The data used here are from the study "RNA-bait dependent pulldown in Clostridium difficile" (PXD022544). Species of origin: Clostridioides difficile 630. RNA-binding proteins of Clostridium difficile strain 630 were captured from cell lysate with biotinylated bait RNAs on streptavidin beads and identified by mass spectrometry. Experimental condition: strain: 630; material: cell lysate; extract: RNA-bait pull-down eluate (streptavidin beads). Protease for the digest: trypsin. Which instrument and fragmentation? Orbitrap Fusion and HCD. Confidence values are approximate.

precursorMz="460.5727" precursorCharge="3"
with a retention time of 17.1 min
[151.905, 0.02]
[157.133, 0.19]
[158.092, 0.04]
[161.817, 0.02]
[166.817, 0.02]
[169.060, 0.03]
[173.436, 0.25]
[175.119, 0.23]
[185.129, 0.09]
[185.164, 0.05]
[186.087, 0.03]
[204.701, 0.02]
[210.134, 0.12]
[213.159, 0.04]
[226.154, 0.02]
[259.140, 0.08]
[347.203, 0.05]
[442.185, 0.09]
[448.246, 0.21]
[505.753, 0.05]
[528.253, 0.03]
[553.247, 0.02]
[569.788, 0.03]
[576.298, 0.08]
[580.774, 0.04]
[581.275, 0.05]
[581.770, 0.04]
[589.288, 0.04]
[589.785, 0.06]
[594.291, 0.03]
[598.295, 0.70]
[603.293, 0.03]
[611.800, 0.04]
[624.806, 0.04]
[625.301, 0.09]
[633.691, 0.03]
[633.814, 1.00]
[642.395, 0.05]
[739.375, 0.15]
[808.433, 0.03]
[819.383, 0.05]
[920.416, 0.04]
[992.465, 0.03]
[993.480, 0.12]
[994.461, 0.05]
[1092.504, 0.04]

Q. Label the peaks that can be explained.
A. 175.12 [y1 +R]; 347.20 [y3 +AT]; 448.25 [y4 +T]; 739.38 [y6 +YQ]; 505.75 [y8^2 +DR]; 569.79 [y9^2 +Q]; 598.30 [y10^2 +G]; 633.81 [y11^2 +A]; 185.13 [b2 +IA]; 603.29 [b11^2]; 158.09 [y1-NH3]; 259.14 [y2-NH3]; 993.48 [y8-NH3]; 589.29 [y10-H2O^2]; 589.79 [y10-NH3^2]; 624.81 [y11-H2O^2]; 625.30 [y11-NH3^2]; 594.29 [b11-H2O^2]; 157.13 [a2]; 186.09 [int GQ]

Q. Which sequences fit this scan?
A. IAGQDRYQTATR
Estimated confidence: 99%
Alternatives: none

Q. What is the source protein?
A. Cell wall protein cwp22 (cwp22, Q183E7), residues 445 to 456.

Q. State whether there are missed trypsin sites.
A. Yes: after R6 (1 in all).

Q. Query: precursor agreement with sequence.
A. Calculated m/z: 460.5724; error: +0.7 ppm.

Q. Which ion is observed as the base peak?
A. m/z 633.814 is identified as y11^2, representing the last 11 residues (AGQDRYQTATR), charge 2+.